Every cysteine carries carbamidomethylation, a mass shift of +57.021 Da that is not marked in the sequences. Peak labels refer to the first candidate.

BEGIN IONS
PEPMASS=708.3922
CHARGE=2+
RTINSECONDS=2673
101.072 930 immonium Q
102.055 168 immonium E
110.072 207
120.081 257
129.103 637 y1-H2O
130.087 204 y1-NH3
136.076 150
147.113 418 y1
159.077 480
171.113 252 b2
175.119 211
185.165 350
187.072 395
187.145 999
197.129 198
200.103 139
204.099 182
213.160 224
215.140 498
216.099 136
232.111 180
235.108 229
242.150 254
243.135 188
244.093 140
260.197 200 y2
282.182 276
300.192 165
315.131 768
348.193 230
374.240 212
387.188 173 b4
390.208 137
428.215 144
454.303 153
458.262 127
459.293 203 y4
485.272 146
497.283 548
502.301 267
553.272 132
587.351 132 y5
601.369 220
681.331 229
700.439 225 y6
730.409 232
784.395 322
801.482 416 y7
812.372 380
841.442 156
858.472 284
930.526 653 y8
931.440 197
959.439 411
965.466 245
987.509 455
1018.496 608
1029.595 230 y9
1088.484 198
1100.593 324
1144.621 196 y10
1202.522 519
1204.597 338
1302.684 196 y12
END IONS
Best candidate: IGTDVETLQAQIK
Est. probability: 99%
PTMs: none | Monoisotopic mass: 1414.7668 Da | Mass error: +2.2 ppm | Cleavages seen: 11 of 12 | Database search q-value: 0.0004 | Protein match: Microtubule-actin cross-linking factor 1-like (LOC116304392, A0A6P8IUX8) | Neutral mass: 1414.770 Da
Apparently also in the isolation window: VLSVSFGTEPPQR (2+), giving 175.119 -> y1; 213.160 -> b2; 300.192 -> b3; 497.283 -> y4; 784.395 -> y7; 1018.496 -> y9; 1204.597 -> y11

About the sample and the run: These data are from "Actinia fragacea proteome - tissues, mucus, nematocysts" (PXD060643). Sample source (organism): Actinia fragacea. The sample: extract: SDT buffer protein extract, trypsin digest. The digesting enzyme was trypsin. Acquired on Q Exactive HF with HCD.